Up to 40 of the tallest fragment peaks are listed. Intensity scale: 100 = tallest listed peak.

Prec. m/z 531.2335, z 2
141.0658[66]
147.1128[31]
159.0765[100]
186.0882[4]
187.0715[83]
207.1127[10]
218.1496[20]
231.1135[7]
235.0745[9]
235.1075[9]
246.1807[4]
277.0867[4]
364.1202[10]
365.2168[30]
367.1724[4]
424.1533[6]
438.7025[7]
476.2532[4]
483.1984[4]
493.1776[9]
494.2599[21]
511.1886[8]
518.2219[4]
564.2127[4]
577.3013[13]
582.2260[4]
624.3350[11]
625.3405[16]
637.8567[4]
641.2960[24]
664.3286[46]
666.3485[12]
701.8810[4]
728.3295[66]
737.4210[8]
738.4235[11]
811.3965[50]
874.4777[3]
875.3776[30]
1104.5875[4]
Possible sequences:
1. GEFSM(ox)EFAK (99%)
Modifications: oxidation on M5
Molecular formula: C47H68N10O16S
Monoisotopic mass: 1060.4535 Da
Matched intensity: 71%
Bonds covered: 7 of 8
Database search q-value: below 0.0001
From protein: Elongation factor G 2 (fusA2, Q6MP77)
Residues: 669-677
Protein's organism: Bdellovibrio bacteriovorus
Measured neutral mass: 1060.452 Da
Order taken from the database: G1-E2
Assigned peaks:
159.0765 a2
187.0715 b2
728.3295 y6
811.3965 y7-CH4SO
664.3286 y6-CH4SO
147.1128 y1
365.2168 y3
641.2960 y5
494.2599 y4
218.1496 y2
577.3013 y5-CH4SO
207.1127 int FS-CO
364.1202 int SM(ox)E
235.0745 int SM(ox)
235.1075 int FS
511.1886 int EFSM(ox)
424.1533 int M(ox)EF
277.0867 int M(ox)E
476.2532 y4-H2O

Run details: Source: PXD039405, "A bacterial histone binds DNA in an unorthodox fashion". Digestion was done with trypsin. How were the ions fragmented? By HCD.